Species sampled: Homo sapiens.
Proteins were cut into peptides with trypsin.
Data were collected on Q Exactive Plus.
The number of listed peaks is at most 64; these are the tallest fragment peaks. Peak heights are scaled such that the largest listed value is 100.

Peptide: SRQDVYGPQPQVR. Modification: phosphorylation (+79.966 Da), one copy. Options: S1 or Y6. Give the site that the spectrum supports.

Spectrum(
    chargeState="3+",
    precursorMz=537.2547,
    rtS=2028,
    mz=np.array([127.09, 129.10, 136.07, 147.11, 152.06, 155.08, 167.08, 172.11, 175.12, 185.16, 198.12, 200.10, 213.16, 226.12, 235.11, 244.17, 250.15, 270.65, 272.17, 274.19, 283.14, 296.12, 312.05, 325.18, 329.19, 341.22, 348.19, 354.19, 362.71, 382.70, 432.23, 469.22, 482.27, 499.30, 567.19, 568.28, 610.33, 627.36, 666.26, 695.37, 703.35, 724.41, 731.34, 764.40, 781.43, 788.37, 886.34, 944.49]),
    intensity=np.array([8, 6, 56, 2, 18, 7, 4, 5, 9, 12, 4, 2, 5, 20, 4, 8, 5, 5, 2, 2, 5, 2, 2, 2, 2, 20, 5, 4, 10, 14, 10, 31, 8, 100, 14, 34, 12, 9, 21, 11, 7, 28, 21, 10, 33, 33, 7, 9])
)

The site is S1, and the peptide is written S(+79.97)RQDVYGPQPQVR. The signal assigned to b(4) at 567.19, b(5) at 666.26 and y(8) at 944.49 is compatible with S1 and not with Y6.

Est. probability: 99%
Explained peaks:
ion	m/z
GP-28 internal	127.09
GP internal	155.08
y(1)	175.12
PQ-28 internal	198.12
PQ internal	226.12
b(4)-98(2+)	235.11
y(4)(2+)	250.15
y(2)	274.19
GPQ internal	283.14
PQV internal	325.18
y(6)(2+)	362.71
y(7)-17(2+)	382.70
b(4)-98	469.22
y(4)-17	482.27
y(4)	499.30
b(4)	567.19
b(5)-98	568.28
y(5)-17	610.33
y(5)	627.36
b(5)	666.26
y(6)	724.41
b(6)-98	731.34
y(7)-17	764.40
y(7)	781.43
b(7)-98	788.37
b(7)	886.34
y(8)	944.49